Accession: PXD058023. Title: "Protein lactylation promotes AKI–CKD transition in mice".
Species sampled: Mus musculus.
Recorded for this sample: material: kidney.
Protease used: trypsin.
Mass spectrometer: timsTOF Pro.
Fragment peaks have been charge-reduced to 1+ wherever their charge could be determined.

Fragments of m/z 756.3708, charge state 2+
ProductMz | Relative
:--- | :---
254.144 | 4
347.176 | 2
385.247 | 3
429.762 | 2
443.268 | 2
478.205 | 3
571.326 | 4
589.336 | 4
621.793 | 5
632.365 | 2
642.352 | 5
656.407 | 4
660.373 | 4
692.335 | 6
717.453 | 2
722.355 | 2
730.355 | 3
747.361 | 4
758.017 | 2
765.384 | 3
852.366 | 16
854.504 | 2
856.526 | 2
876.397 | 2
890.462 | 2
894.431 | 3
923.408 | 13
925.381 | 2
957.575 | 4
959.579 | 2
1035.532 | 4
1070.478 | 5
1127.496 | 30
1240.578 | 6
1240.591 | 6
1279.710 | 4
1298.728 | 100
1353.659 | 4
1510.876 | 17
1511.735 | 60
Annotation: y4 at 478.205 | y5 at 692.335 | y6 at 852.366 | y7 at 923.408 | y8 at 1070.478 | y9 at 1127.496 | y10 at 1240.578 | y11 at 1353.659 | b4 at 385.247 | b6 at 589.336 | b7 at 660.373 | b6-H2O at 571.326 | b7-H2O at 642.352 | precursor-H2O^2 at 747.361 | precursor at 1511.735
ID: ASILGFAC(cam)K(hib)MGDR
Assignment confidence: 90%
Lower-ranked matches: none in contention
Modified residues: carbamidomethylation on C8 and hydroxyisobutyrylation on K9; Theoretical neutral mass: 1510.7272 Da; Intensity explained: 48%; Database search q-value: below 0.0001; Protein: Glutamyl aminopeptidase (Enpep, P16406); Position in protein: 737-749; Neutral mass: 1510.727 Da